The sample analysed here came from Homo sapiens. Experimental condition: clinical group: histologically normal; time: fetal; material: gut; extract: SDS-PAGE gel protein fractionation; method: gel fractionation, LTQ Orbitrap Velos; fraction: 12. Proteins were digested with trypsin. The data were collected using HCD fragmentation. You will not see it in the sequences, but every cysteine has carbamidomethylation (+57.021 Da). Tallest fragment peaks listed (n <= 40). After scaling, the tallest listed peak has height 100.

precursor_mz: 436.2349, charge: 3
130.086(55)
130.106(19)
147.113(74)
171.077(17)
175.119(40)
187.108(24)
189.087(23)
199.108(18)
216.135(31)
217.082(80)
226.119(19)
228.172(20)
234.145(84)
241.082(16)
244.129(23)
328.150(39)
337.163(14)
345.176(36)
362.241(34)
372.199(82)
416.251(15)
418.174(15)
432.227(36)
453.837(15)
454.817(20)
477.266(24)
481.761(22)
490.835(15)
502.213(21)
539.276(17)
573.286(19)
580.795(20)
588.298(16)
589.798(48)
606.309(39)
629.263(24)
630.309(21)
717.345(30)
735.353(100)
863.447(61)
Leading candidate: KTDVKEEDKSK [99%]
Calculated monoisotopic mass: 1305.6776 Da
Cleavages seen: 10 of 10
Organism: Homo sapiens
Precursor neutral mass: 1305.683 Da
Residues whose order the peaks leave open: none
Ions assigned:
- 130.09: y1-NH3
- 147.11: y1
- 189.09: internal TD-CO
- 216.14: y2-H2O
- 217.08: internal TD
- 228.17: internal VK
- 234.15: y2
- 244.13: internal DK
- 328.15: b3-NH3
- 345.18: b3
- 362.24: y3
- 432.23: y7^2
- 477.27: y4
- 481.76: y8^2
- 502.21: internal KEED
- 539.28: y9^2
- 580.80: b10^2
- 588.30: y5-H2O
- 589.80: y10^2
- 606.31: y5
- 717.35: y6-H2O
- 735.35: y6
- 863.45: y7